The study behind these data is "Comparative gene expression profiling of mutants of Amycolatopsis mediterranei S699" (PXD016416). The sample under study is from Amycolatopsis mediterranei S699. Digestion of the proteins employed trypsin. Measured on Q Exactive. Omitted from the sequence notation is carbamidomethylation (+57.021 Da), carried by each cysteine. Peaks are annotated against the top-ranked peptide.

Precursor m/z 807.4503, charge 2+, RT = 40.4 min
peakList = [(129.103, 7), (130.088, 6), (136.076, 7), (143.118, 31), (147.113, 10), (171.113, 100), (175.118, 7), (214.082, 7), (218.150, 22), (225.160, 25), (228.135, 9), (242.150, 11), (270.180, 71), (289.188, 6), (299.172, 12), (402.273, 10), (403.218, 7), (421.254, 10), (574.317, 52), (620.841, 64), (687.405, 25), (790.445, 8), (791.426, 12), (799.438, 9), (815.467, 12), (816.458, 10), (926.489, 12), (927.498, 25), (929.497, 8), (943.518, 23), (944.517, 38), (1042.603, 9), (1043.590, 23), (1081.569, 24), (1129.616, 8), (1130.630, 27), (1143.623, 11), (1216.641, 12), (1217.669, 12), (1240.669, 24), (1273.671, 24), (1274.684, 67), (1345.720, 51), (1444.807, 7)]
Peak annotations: y1 at 147.113, y2 at 218.150, y3 at 289.188, y4 at 402.273, y6 at 574.317, y7 at 687.405, y8 at 815.467, y9 at 943.518, y10 at 1042.603, y11 at 1129.616, y12 at 1216.641, y13 at 1273.671, b2 at 171.113, b3 at 270.180, b9 at 799.438, b10 at 927.498, y1-H2O at 129.103, y1-NH3 at 130.088, y9-NH3 at 926.489, a2 at 143.118, internal VQ at 228.135, internal QI at 242.150, internal QIG at 299.172
Ranking: {"VAVAGSSVQQIGDLAAK": "99%"}
Modified residues: none | Chemical formula: C69H120N20O24 | Calculated monoisotopic mass: 1612.8784 Da | Precursor error: +4.7 ppm | Protein match: ABC transport system ATP-binding protein (RAM_40830, A0A9R0UDB1) | Observed mass: 1612.886 Da